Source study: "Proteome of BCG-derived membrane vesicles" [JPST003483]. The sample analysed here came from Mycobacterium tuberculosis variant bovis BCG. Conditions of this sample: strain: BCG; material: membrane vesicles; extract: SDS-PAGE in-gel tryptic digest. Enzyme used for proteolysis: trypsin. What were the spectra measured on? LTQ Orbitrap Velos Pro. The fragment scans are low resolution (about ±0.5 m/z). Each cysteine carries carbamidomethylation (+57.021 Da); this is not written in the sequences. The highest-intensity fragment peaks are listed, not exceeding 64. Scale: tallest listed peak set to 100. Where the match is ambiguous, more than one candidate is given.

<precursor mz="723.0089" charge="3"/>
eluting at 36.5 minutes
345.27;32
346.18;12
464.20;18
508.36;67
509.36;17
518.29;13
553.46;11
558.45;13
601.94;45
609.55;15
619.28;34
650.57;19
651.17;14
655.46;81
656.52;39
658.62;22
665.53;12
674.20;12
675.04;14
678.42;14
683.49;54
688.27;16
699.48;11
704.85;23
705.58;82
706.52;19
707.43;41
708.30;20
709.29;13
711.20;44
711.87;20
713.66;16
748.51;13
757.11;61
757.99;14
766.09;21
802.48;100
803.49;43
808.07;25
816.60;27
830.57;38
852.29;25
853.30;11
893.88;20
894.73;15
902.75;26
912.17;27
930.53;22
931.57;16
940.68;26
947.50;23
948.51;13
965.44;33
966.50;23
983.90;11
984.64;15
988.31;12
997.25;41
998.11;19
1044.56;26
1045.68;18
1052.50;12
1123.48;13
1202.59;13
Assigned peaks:
345.27  y3 +GLR
508.36  y4 +Y
655.46  y5 +F
802.48  y6 +F
930.53  y7 +Q
1044.56  y8 +N
558.45  y9++ +A
1202.59  y10 +S
601.94  y10++
658.62  y11++ +L
766.09  y13++ +SQ
816.60  y14++ +T
902.75  y16++ +GD
852.29  b8
965.44  b9 +L
1052.50  b10 +S
1123.48  b11 +A
683.49  b13++ +NQ
757.11  b14++ +F
830.57  b15++ +F
912.17  b16++ +Y
940.68  b17++ +G
997.25  b18++ +L
947.50  b9-H2O
553.46  b11-H2O++
619.28  b12++ or b6-H2O
509.36  y4 13C
656.52  y5 13C
803.49  y6 13C
853.30  b8 13C
931.57  y7 13C
948.51  b9-H2O 13C
966.50  b9 13C
1045.68  y8 13C
Call: EAYGDTSQLSANQFFYGLR (prob. 99%)
Formula: C97H139N25O32; Precursor error: +1.4 ppm; Neutral mass: 2166.005 Da; Order not shown by the fragments: E1-Y3, G4-D5, S7-Q8